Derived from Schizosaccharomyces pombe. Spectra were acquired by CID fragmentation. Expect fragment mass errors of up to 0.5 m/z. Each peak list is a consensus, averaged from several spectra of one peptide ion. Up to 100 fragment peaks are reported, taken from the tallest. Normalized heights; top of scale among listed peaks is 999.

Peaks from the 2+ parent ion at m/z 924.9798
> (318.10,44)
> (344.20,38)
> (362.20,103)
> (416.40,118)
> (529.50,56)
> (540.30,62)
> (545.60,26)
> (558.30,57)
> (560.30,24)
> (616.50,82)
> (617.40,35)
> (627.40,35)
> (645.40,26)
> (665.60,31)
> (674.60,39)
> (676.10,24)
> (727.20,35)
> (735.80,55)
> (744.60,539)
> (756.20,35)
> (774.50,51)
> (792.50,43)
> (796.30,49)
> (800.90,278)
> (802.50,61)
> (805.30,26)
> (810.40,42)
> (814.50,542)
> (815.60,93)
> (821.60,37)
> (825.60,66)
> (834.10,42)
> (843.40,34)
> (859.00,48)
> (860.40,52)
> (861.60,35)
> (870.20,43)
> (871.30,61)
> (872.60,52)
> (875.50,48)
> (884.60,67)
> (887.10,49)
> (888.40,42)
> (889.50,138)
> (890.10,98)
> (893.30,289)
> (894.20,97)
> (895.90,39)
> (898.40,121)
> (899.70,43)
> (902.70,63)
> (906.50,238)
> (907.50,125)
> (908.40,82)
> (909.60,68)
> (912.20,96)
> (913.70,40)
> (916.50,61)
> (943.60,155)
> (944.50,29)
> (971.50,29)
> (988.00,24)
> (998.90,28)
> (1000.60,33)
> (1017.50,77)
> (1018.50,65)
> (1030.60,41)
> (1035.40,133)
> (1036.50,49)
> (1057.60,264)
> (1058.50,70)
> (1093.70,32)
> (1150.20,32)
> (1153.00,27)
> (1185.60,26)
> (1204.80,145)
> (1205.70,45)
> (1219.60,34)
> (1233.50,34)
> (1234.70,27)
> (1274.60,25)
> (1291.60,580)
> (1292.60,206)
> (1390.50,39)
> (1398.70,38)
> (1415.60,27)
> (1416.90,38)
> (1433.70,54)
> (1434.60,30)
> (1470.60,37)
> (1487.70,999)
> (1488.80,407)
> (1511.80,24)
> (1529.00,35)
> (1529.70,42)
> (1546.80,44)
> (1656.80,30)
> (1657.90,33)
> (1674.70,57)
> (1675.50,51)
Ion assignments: b3-H2O 344.20, b3 362.20, y3 416.40, b5-H2O 540.30, b5 558.30, y5 616.50, b6-H2O 627.40, b6 645.40, y13^2 744.60, b7-H2O 774.50, b7 792.50, y14^2 800.90, y7 814.50, y7 isotope 815.60, b8-H2O 888.40, b8-NH3 889.50, b8 906.50, b8 isotope 907.50, y8 943.60, y8 isotope 944.50, b9-H2O 1017.50, b9 1035.40, b9 isotope 1036.50, y9 1057.60, y9 isotope 1058.50, y10 1204.80, b11 1233.50, b11 isotope 1234.70, y11-NH3 1274.60, y11 1291.60, y11 isotope 1292.60, b13 1433.70, b13 isotope 1434.60, y13 1487.70, y13 isotope 1488.80, b14-NH3 1529.70, b14 1546.80, b15-H2O 1656.80, b15-NH3 1657.90
Top candidate: M[Oxidation]TLPVSFNEPTSLLQR [confident, 99%]
Monoisotopic mass: 1847.9451 Da | Protein: Oxysterol-binding protein homolog C2F12.05c (SPBC2F12.05c, O14340) | Location: 953-968 | Protein's organism: Schizosaccharomyces pombe